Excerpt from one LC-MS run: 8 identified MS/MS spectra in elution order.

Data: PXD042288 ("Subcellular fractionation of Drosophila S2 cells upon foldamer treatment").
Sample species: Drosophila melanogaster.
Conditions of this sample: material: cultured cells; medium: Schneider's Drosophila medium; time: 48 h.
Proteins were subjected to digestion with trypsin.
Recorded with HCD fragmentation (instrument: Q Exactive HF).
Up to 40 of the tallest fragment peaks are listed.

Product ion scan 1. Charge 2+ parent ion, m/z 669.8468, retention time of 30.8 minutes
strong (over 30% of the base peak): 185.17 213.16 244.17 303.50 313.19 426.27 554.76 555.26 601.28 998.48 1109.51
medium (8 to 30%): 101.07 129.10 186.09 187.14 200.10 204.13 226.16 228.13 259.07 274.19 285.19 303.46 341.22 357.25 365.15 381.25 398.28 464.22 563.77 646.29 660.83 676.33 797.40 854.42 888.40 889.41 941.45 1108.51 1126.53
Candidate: LVQGSGPVHVC[+58.0055]GK, 90%
Peak identities: y11-NH3++ (555.26) | y10 (998.48) | a2 (185.17) | y11-NH3 (1109.51) | y5 (601.28) | y11-H2O++ (554.76) | b2 (213.16) | y3 (365.15) | y11 (1126.53) | immonium Q (101.07) | y8 (854.42) | y9 (941.45) | y7 (797.40) | y4 (464.22) | y11++ (563.77) | y1-H2O (129.10) | QG internal (186.09) | y2 (204.13) | b3 (341.22) | VQ internal (228.13)

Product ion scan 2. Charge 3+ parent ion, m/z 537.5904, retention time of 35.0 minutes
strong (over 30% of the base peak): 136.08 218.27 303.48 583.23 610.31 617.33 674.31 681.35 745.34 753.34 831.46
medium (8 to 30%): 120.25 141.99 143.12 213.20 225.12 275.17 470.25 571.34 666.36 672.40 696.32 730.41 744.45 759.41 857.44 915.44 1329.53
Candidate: HGGC[+58.0055]LGLGLAGM[+15.9949]GTHR, 90%
Peak identities: b8 (753.34) | y7-CH4SO (681.35) | y7 (745.34) | y6-CH4SO (610.31) | b6 (583.23) | y6 (674.31) | y4 (470.25) | b7 (696.32)

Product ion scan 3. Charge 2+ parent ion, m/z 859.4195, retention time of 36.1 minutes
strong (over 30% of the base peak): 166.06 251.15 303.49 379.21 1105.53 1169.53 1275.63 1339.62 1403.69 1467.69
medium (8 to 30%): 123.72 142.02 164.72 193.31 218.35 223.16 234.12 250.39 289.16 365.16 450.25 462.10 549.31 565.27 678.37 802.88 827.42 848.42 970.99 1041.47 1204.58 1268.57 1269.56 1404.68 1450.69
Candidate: IHQAVQESM[Oxidation]IFENR, 99%
Peak identities: b2 (251.15) | y12-CH4SO (1403.69) | y12 (1467.69) | y11-CH4SO (1275.63) | b3 (379.21) | y9 (1169.53) | y11 (1339.62) | y9-CH4SO (1105.53) | b4 (450.25) | y8 (1041.47) | b5 (549.31) | prec-CH4SO++ (827.42) | y4 (565.27) | a2 (223.16) | y2 (289.16) | y13++ (802.88) | y5 (678.37)

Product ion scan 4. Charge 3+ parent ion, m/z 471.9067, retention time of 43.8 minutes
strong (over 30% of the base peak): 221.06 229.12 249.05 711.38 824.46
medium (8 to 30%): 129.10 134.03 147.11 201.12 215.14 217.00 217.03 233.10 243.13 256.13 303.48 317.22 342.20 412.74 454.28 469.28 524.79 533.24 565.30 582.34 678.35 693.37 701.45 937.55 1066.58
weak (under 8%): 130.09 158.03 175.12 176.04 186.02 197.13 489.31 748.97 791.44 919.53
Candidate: SC[+58.0055]VELLEQHGIK, 90%
Peak identities: a2 (221.06) | y7 (824.46) | y6 (711.38) | b2 (249.05) | VE internal (229.12) | y8 (937.55) | EL-CO internal (215.14) | VE-CO internal (201.12) | y5 (582.34) | y9-H2O++ (524.79) | y1 (147.11) | y4 (454.28) | y9 (1066.58) | y8++ (469.28) | y3 (317.22) | y7++ (412.74) | EL internal (243.13) | y6-H2O (693.37) | y1-H2O (129.10) | VEL internal (342.20) | y1-NH3 (130.09) | y8-H2O (919.53)

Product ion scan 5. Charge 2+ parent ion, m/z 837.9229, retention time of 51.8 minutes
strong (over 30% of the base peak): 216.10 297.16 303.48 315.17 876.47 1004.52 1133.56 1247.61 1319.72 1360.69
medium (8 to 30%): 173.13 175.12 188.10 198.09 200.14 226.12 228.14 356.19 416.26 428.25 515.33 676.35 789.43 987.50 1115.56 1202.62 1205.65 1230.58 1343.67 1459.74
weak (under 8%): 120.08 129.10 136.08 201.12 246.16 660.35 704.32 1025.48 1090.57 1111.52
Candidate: NTVLNEQSLC[+58.0055]VGLAR, 90%
Peak identities: y11 (1247.61) | y12 (1360.69) | y9 (1004.52) | y8 (876.47) | y10 (1133.56) | b2 (216.10) | b3 (315.17) | b3-H2O (297.16) | y6 (676.35) | y7 (789.43) | y4 (416.26) | LN internal (228.14) | b2-H2O (198.09) | LN-CO internal (200.14) | y9-NH3 (987.50) | a2 (188.10) | y12-NH3 (1343.67) | y1 (175.12) | y11-NH3 (1230.58) | TV-CO internal (173.13) | y5 (515.33) | b4 (428.25) | y10-H2O (1115.56) | TV internal (201.12) | y2 (246.16)

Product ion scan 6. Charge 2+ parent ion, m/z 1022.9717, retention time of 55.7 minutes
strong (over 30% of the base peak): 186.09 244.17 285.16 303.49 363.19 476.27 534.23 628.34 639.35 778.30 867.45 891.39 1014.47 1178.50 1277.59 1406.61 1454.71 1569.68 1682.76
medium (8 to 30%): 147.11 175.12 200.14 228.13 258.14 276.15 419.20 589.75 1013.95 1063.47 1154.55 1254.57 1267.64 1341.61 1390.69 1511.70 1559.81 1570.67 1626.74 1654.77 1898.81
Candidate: RFDDEDITADVEYLSEK, 99%
Peak identities: b12 (1406.61) | b10 (1178.50) | b6 (778.30) | y3 (363.19) | b13 (1569.68) | prec-NH3++ (1014.47) | b4 (534.23) | b14 (1682.76) | y7 (867.45) | y4 (476.27) | b7 (891.39) | prec-H2O++ (1013.95) | y1 (147.11) | b16 (1898.81) | y13 (1511.70) | y2-H2O (258.14) | b9 (1063.47) | y11 (1267.64) | b3 (419.20) | y14 (1626.74) | y2 (276.15) | y10 (1154.55) | b10++ (589.75)

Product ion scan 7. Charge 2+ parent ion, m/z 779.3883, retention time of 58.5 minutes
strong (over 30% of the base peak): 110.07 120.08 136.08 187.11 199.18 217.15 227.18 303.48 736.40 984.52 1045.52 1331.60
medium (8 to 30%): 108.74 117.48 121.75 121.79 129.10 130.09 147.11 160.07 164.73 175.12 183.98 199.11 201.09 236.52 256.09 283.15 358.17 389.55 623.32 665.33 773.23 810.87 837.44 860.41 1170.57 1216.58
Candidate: IIDC[+58.0055]AFTLTFNNK, 90%
Peak identities: a2 (199.18) | y11 (1331.60) | immonium F (120.08) | b2 (227.18) | y6 (736.40) | y8 (984.52) | y10 (1216.58) | y5 (623.32) | y1-H2O (129.10) | y7 (837.44) | y1-NH3 (130.09) | y1 (147.11) | y3-NH3 (358.17)

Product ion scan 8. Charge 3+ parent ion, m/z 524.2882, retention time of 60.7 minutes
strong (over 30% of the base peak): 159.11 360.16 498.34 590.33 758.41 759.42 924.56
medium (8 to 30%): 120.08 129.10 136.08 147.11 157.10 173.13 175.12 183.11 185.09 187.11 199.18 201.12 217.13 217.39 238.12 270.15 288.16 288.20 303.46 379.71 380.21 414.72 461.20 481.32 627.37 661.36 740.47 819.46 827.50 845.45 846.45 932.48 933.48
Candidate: SVTPFDPSLEPLLR, 99%
Peak identities: y4 (498.34) | a2 (159.11) | y8 (924.56) | PFD internal (360.16) | immonium F (120.08) | y1 (175.12) | b2 (187.11) | y6 (740.47) | TPFD internal (461.20) | PS-CO internal (157.10) | b3 (288.16) | y7 (827.50) | PS internal (185.09) | y2 (288.20) | b3-H2O (270.15) | y4-NH3 (481.32)
Likely co-fragmented peptide: LSSPATLNSR/2 at m/z 523.29, with b2 (201.12) | y5 (590.33) | y6 (661.36) | y8 (845.45) | y9 (932.48)